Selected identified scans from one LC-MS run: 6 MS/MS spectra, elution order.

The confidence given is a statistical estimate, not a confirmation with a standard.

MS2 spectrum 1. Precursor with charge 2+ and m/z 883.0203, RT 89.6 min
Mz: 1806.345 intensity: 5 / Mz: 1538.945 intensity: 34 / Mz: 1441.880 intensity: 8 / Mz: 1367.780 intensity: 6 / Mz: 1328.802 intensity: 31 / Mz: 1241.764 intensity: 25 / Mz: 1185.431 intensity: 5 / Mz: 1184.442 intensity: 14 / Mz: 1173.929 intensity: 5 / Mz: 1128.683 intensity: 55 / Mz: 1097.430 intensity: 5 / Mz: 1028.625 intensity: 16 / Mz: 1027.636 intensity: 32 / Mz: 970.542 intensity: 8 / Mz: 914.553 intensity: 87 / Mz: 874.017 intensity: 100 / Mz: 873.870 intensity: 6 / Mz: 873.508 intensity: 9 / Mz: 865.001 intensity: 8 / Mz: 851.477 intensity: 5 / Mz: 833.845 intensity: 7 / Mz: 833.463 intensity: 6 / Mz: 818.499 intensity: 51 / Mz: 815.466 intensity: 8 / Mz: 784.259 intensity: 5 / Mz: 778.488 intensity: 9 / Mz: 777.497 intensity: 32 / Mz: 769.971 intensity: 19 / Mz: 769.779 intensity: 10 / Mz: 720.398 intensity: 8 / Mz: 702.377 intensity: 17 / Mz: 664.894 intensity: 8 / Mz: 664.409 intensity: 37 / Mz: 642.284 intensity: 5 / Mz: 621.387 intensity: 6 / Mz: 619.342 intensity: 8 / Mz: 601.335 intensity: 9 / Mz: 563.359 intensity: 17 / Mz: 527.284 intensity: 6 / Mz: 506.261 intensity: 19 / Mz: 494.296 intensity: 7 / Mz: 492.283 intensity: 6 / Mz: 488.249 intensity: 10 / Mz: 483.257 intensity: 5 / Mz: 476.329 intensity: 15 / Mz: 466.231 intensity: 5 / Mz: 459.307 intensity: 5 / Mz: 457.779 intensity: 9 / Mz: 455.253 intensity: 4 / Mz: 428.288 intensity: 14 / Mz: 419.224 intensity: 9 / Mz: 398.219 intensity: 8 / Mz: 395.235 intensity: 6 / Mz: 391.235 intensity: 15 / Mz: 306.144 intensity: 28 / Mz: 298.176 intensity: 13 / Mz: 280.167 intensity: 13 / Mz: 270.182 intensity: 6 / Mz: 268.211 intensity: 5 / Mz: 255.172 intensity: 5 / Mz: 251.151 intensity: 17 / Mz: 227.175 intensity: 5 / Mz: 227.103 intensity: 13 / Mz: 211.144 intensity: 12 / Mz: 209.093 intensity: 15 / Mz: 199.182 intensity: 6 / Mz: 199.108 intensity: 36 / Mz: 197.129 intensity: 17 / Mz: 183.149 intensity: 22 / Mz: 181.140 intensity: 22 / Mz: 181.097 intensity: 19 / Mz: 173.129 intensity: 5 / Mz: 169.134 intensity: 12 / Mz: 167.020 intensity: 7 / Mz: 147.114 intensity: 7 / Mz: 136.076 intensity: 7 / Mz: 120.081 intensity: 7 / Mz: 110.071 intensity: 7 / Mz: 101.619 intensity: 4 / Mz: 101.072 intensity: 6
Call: EPPLSLTIHLTSPVVR[Label:13C(6)]
Probability: 0.99
Alternative assignments: n/a
Organism: Homo sapiens
Ion assignments: 110.071 immonium H, 169.134 int. PV-CO, 181.140 y1, 183.149 int. PL-CO, 197.129 int. PV, 199.108 a2, 209.093 b2-H2O, 211.144 int. PL, 227.103 b2, 251.151 int. IH, 280.167 int. PLS-H2O, 298.176 int. PLS, 306.144 b3-H2O, 419.224 b4-H2O, 457.779 y8^2, 459.307 y4-NH3, 476.329 y4, 506.261 b5-H2O, 563.359 y5, 619.342 b6-H2O, 621.387 y11^2, 664.409 y6, 720.398 b7-H2O, 769.971 y14^2, 777.497 y7, 818.499 y15^2, 851.477 b8, 874.017 prec-H2O^2, 914.553 y8, 970.542 b9-H2O, 1027.636 y9, 1128.683 y10, 1241.764 y11, 1328.802 y12, 1441.880 y13, 1538.945 y14

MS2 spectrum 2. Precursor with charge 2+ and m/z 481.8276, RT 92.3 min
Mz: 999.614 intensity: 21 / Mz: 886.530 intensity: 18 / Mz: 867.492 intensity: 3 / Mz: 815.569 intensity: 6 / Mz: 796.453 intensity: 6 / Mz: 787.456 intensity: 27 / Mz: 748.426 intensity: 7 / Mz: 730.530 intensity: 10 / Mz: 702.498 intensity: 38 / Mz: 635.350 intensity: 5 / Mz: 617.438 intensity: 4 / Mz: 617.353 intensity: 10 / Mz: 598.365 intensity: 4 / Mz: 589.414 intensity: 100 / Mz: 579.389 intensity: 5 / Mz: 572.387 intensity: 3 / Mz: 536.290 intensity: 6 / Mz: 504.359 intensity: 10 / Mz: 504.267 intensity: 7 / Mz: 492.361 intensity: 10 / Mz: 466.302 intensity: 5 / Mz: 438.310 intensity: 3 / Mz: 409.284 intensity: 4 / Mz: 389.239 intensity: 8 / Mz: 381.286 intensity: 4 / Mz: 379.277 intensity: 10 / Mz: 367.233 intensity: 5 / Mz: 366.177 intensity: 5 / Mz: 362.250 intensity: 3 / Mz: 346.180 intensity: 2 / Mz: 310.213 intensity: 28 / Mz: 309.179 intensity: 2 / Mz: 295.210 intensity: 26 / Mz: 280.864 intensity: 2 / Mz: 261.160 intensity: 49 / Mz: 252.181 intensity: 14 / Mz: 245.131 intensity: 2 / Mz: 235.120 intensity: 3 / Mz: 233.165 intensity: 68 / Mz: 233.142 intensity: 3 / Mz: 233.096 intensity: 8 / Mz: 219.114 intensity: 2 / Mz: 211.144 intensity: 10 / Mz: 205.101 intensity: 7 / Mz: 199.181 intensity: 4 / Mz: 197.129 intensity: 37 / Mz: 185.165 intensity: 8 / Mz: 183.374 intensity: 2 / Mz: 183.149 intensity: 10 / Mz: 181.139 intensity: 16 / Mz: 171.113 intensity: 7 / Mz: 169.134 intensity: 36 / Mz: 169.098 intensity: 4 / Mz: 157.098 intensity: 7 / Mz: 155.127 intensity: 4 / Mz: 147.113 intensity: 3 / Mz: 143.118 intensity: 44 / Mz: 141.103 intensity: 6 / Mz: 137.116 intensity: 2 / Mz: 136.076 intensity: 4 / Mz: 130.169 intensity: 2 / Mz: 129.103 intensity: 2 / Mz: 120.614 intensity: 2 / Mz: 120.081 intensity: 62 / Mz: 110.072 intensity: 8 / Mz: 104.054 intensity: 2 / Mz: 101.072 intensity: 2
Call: FLLPIVVR[Label:13C(6)]
Probability: 0.99
Alternative assignments: n/a
Organism: Homo sapiens
Ion assignments: 120.081 immonium F, 181.139 y1, 183.149 int. LP-CO, 211.144 int. LP, 233.165 a2, 261.160 b2, 295.210 y5^2, 310.213 int. PIV, 362.250 y3-NH3, 379.277 y3, 409.284 int. PIVV, 492.361 y4, 572.387 y5-NH3, 589.414 y5, 702.498 y6

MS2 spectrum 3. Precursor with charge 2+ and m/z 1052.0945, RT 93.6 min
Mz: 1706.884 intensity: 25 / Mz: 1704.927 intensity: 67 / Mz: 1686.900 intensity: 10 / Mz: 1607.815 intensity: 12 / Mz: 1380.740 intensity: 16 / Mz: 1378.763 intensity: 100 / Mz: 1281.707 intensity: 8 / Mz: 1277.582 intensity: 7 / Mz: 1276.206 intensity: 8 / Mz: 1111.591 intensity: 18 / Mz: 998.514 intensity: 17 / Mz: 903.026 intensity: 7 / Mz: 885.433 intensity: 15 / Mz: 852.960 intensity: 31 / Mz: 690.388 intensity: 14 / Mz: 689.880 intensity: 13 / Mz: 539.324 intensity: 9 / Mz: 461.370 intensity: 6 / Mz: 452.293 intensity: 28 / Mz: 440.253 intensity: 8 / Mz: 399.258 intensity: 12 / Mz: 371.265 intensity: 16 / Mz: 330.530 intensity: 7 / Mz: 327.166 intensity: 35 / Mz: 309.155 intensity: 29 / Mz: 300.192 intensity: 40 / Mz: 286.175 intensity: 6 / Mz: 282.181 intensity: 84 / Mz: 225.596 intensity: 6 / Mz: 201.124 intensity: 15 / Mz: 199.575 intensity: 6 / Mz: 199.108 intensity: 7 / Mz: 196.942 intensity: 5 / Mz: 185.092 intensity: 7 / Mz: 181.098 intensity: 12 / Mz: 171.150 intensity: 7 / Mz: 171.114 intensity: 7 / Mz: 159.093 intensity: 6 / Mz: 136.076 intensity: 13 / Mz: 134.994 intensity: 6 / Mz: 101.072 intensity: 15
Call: ISVVPTQPGLLLSSSGDGTLR[Label:13C(6)]
Probability: 0.90
Alternative assignments: n/a
Organism: Homo sapiens
Ion assignments: 101.072 immonium Q, 171.114 int. GL, 181.098 int. PT-H2O, 199.108 int. PT, 201.124 b2, 282.181 b3-H2O, 286.175 int. SVV, 300.192 b3, 309.155 int. PTQ-H2O, 327.166 int. PTQ, 371.265 a4, 399.258 b4, 452.293 y4, 689.880 y14^2, 690.388 y14^2 iso1, 852.960 y17^2, 885.433 y9, 998.514 y10, 1111.591 y11, 1281.707 y13, 1378.763 y14, 1686.900 y17-H2O, 1704.927 y17

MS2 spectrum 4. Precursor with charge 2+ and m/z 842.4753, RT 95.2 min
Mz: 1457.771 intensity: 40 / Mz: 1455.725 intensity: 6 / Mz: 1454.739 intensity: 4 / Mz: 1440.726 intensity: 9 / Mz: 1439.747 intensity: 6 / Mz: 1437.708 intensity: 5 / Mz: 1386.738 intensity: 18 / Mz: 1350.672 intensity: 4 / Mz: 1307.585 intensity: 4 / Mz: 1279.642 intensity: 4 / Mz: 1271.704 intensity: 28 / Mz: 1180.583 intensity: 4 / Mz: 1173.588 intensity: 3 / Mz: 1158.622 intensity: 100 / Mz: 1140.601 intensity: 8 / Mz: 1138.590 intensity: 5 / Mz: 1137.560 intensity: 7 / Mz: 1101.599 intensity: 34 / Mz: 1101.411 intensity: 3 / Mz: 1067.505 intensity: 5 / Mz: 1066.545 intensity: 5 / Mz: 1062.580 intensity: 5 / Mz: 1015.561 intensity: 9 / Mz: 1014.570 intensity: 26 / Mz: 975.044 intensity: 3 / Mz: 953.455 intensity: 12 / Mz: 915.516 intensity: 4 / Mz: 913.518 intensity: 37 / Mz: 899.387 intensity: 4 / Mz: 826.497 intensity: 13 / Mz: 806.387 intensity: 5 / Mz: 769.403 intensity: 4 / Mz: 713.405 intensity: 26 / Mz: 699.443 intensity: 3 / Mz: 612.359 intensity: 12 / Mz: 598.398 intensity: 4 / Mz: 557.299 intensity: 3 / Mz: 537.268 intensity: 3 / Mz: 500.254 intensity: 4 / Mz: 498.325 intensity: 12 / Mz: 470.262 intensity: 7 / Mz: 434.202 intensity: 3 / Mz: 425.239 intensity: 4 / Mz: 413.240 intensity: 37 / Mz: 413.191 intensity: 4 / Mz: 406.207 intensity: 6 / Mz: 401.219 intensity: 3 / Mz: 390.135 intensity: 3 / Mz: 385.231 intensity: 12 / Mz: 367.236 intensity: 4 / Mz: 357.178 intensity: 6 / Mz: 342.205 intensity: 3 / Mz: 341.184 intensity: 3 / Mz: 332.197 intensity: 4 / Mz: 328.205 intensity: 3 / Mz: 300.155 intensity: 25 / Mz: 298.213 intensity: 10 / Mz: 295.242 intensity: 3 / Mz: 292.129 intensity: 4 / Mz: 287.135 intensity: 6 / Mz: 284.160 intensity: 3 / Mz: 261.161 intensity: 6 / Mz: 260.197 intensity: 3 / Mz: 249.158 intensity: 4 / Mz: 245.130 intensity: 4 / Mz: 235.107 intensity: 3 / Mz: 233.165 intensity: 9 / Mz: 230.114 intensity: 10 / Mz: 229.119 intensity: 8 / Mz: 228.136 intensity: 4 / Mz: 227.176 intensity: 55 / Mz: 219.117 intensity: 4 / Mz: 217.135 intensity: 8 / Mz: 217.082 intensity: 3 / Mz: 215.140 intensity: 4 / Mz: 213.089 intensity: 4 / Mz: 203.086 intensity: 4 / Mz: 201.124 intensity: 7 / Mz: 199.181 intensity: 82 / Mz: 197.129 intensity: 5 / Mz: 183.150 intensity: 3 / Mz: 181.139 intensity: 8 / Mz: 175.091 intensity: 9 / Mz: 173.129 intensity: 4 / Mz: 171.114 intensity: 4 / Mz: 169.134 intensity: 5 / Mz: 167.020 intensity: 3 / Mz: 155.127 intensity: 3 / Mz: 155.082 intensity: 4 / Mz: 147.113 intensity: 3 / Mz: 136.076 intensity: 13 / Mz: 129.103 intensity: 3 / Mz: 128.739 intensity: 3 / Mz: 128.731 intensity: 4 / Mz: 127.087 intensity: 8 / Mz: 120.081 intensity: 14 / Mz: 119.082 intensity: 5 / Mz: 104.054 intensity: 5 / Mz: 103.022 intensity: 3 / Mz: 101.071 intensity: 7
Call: LIADLGSTSITNLGFR[Label:13C(6)]
Probability: 0.99
Alternative assignments: n/a
Organism: Homo sapiens
Ion assignments: 120.081 immonium F, 171.114 int. LG, 173.129 int. SI-CO, 181.139 y1, 197.129 int. IT-H2O, 199.181 a2, 201.124 int. SI, 215.140 int. IT, 227.176 b2, 228.136 int. NL, 229.119 int. DL, 298.213 b3, 300.155 int. IAD, 328.205 y2, 357.178 int. ADLG, 385.231 y3, 413.240 b4, 612.359 y5, 713.405 y6, 826.497 y7, 913.518 y8, 1014.570 y9, 1101.599 y10, 1140.601 y11-H2O, 1158.622 y11, 1271.704 y12, 1386.738 y13, 1439.747 y14-H2O, 1457.771 y14

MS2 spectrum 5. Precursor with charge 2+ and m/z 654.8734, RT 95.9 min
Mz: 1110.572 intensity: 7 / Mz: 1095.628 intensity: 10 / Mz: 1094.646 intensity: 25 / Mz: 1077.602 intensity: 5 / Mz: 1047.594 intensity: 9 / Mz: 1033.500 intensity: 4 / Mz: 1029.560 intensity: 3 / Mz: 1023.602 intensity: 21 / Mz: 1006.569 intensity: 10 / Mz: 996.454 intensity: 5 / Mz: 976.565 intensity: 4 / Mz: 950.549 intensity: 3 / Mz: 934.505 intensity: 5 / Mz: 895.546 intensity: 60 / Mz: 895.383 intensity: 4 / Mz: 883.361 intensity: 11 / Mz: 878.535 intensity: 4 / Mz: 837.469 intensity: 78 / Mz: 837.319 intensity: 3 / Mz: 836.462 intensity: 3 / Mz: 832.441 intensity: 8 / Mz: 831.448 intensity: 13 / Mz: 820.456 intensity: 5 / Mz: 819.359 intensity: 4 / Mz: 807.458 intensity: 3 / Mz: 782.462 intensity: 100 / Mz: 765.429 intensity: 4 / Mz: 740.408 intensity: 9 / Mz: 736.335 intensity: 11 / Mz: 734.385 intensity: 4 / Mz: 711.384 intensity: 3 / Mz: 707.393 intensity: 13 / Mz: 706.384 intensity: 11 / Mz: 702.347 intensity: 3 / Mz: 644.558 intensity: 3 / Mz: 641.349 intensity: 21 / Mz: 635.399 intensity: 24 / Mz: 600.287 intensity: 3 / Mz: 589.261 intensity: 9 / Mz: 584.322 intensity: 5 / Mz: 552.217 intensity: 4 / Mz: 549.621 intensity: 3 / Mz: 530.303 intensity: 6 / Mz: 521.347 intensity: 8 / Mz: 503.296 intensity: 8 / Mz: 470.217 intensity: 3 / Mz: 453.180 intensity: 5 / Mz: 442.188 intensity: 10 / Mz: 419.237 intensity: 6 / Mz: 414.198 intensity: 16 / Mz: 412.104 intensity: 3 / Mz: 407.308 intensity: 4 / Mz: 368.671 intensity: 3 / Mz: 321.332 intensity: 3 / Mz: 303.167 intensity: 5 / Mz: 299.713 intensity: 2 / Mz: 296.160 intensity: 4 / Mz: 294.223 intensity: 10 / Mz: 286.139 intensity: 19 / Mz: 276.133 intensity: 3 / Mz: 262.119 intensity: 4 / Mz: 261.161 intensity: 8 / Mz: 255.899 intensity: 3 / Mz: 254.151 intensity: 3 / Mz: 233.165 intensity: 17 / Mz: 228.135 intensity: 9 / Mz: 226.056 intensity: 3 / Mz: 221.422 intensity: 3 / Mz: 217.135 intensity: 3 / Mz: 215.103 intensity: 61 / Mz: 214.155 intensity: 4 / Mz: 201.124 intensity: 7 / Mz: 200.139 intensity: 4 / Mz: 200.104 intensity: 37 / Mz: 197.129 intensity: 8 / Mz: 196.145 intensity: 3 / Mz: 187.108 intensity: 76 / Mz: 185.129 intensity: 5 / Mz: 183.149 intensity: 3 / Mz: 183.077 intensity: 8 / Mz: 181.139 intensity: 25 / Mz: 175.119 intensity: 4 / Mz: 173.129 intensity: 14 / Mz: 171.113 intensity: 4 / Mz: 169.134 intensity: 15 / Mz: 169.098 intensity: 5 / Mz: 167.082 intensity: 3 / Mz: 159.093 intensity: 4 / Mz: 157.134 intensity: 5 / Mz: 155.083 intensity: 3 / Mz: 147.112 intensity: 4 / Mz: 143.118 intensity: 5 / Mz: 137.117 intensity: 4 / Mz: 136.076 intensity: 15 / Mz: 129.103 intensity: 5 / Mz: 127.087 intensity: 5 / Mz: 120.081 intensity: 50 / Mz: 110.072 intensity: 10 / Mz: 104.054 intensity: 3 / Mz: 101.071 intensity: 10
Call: DVAQIFNNILR[Label:13C(6)]
Probability: 0.99
Alternative assignments: n/a
Organism: Homo sapiens
Ion assignments: 101.071 immonium Q, 120.081 immonium F, 143.118 int. VA-CO, 171.113 int. VA, 181.139 y1, 187.108 a2, 200.104 int. AQ, 200.139 int. NI-CO, 215.103 b2, 228.135 int. NI, 233.165 int. IF-CO, 261.161 int. IF, 262.119 int. FN, 286.139 b3, 294.223 y2, 407.308 y3, 414.198 b4, 521.347 y4, 635.399 y5, 765.429 y6-NH3, 782.462 y6, 895.546 y7, 1006.569 y8-NH3, 1023.602 y8, 1094.646 y9

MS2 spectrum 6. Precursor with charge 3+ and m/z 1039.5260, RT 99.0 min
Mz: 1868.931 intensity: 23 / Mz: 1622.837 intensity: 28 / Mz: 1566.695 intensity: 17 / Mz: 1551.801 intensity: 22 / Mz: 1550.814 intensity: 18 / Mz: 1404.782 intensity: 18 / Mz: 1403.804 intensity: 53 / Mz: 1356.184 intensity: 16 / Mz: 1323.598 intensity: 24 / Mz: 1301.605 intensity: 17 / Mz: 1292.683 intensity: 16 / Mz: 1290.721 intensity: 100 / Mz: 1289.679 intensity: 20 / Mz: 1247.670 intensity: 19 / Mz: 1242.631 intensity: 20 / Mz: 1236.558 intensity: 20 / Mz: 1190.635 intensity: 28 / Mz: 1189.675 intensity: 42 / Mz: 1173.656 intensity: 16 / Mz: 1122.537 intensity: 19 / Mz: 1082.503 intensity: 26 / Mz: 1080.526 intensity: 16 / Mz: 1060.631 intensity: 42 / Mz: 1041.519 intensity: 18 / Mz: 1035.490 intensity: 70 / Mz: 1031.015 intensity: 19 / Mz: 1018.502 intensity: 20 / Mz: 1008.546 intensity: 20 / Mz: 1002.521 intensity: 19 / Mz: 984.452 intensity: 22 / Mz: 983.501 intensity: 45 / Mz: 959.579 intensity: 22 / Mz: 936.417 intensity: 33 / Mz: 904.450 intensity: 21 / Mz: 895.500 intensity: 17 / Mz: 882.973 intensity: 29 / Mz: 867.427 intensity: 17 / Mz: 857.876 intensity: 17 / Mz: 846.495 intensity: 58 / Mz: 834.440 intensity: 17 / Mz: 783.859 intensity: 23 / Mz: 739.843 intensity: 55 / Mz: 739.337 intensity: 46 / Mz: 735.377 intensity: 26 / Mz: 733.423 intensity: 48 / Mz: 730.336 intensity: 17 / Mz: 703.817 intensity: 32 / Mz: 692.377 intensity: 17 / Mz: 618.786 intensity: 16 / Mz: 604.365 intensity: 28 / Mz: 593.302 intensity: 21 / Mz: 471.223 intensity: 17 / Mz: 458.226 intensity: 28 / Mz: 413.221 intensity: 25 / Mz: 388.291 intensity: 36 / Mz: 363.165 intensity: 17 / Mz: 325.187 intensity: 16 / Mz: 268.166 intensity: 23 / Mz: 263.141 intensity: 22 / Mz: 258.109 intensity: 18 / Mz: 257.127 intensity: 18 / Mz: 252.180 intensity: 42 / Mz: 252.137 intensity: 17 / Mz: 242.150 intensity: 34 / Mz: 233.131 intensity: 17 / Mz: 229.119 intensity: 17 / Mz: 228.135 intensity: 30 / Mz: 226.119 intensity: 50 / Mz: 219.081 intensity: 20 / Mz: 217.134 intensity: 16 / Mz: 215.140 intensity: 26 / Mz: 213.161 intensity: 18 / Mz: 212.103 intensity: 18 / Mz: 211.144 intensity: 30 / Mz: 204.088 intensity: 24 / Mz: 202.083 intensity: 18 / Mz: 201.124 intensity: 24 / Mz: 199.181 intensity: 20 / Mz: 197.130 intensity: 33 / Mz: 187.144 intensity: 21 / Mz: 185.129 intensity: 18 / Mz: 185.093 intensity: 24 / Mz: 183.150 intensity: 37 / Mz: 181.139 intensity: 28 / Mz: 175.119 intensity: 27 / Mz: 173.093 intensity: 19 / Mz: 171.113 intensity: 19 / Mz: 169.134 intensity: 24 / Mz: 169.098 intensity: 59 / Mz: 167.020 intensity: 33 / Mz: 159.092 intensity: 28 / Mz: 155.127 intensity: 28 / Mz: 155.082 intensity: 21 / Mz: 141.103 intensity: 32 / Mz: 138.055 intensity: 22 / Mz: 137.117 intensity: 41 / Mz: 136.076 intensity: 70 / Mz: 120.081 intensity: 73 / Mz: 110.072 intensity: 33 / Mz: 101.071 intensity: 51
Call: APGFGGFGSSAVSGGSTAAM[Oxidation]ITETIIETDK[Label:13C(6)15N(2)]PK[Label:13C(6)15N(2)]
Probability: 0.90
Alternative assignments: n/a
Organism: Homo sapiens
Ion assignments: 120.081 immonium F, 137.117 y1-H2O, 141.103 a2, 155.127 y1, 169.098 b2, 202.083 int. SGG, 226.119 b3, 252.180 y2, 388.291 y3, 604.365 y5, 846.495 y7, 936.417 b11, 959.579 y8, 1035.490 b12, 1041.519 y20^2, 1060.631 y9, 1122.537 b13, 1189.675 y10, 1236.558 b15, 1290.721 y11, 1323.598 b16, 1403.804 y12, 1550.814 y13, 1566.695 b19

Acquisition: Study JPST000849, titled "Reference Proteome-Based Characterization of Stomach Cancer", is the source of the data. Sample species: Homo sapiens. Sample conditions: strain: SNU-1; material: cells; health: stomach cancer; fraction: fraction 7. Proteins were cut into peptides with trypsin. Measured on Q Exactive (HCD).